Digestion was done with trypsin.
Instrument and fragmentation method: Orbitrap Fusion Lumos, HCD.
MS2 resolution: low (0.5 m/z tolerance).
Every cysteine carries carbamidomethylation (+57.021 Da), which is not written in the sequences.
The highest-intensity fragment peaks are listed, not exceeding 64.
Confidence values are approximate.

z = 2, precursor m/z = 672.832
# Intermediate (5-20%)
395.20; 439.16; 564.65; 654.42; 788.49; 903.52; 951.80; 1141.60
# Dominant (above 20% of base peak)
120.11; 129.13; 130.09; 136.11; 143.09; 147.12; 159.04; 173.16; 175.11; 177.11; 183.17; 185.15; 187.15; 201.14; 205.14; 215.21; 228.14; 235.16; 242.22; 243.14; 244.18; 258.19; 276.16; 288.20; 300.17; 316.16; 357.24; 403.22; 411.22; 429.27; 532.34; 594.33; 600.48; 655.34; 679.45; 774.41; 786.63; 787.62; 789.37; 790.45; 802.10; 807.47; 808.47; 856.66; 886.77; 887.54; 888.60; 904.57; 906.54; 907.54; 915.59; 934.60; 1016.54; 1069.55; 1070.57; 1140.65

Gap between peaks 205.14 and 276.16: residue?
Measured gap 71.02 versus residue mass 71.04: a match to alanine (A).

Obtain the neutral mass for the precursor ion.
1343.649 Da = 2 × (m/z − 1.00728).

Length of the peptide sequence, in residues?
11 residues long.

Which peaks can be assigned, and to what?
y7 = 906.54, b3 = 276.16, y2 = 288.20, y6 = 807.47, imm. F = 120.11, imm. Y = 136.11, y8 = 1069.55, b2 = 205.14, y5 = 679.45, a2 = 177.11, y7 isotope = 907.54, y1 = 175.11, y9 = 1140.65, y8 isotope = 1070.57, y6 isotope = 808.47, y6-NH3 = 790.45, a4 = 411.22, b2-H2O = 187.15, y4 = 532.34, b3-H2O = 258.19, y3 = 403.22, y9 isotope = 1141.60, b4 = 439.16

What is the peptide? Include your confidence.
1. GFAYVQFEDIR | very high

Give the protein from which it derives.
Serine/arginine-rich splicing factor 10 (A0A913XQ36), residues 52 to 62.

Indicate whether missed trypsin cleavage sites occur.
None were missed.

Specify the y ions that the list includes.
y1, y2, y3, y4, y5, y6, y7, y8 and y9.

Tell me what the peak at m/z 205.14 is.
The peak at m/z 205.14 is assigned to b2, which represents the first 2 residues (GF), charge 1+.